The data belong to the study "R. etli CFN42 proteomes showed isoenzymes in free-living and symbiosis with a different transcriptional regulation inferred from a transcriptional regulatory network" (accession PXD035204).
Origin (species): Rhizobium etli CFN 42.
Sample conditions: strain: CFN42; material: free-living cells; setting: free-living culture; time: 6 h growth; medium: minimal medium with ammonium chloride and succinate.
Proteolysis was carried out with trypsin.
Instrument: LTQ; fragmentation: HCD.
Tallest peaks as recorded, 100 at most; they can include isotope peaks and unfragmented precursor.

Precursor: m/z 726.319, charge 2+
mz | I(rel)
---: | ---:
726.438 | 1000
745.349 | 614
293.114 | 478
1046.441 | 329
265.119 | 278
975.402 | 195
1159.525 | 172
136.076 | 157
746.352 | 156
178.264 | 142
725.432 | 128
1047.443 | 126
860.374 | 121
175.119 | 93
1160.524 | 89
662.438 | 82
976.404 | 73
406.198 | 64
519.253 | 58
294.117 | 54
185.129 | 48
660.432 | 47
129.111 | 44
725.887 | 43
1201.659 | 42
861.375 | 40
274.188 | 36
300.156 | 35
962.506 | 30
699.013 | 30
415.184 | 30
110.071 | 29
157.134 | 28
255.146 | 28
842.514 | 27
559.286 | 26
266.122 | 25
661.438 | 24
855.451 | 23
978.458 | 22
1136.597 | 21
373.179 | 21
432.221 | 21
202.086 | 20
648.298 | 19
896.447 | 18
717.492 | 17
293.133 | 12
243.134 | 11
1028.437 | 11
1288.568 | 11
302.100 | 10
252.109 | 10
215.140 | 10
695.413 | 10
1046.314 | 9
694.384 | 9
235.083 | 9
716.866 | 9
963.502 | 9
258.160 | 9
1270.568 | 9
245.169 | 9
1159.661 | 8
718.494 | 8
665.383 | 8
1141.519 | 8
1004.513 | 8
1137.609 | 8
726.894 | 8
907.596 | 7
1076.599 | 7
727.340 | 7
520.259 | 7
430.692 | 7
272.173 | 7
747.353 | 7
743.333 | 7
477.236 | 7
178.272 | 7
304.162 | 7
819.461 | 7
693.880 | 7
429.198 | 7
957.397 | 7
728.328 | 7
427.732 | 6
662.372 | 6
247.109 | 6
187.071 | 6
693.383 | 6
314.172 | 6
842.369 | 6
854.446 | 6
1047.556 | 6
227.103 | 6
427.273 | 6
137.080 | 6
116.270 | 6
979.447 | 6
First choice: YEIADDPESGAER
Estimated confidence: firm
Modified residues: none
Elemental formula: C60H90N16O26
Intensity explained: 62%
Bonds covered: 11 of 12
Protein match: Probable two-component sensor histidine kinase protein (RHE_CH01735, Q2K9F6)
Taxon: Rhizobium etli
Precursor neutral mass: 1450.623 Da
Order taken from the database: G10-A11
Peaks accounted for:
ion	m/z
Imm-Y	136.076
Imm-Y 13C	137.080
internal IA-CO	157.134
y1	175.119
internal IA	185.129
internal AD	187.071
internal EI-CO	215.140
internal PE	227.103
internal EI	243.134
a2	265.119
a2 13C	266.122
b2	293.114
b2 13C	294.117
internal IAD	300.156
internal ADD	302.100
y2	304.162
internal EIA	314.172
y7++	373.179
b3	406.198
internal IADD	415.184
internal EIAD	429.198
y8++	430.692
y4	432.221
b4	477.236
y5	519.253
y5 13C	520.259
y6	648.298
y7-NH3	728.328
y7	745.349
y7 13C	746.352
y7 13C2	747.353
y8-H2O	842.369
y8	860.374
y8 13C	861.375
y9-H2O	957.397
y9	975.402
y9 13C	976.404
y10-H2O	1028.437
y10	1046.441
y10 13C	1047.443
y11-H2O	1141.519
y11	1159.525
y11 13C	1160.524
y12-H2O	1270.568
y12	1288.568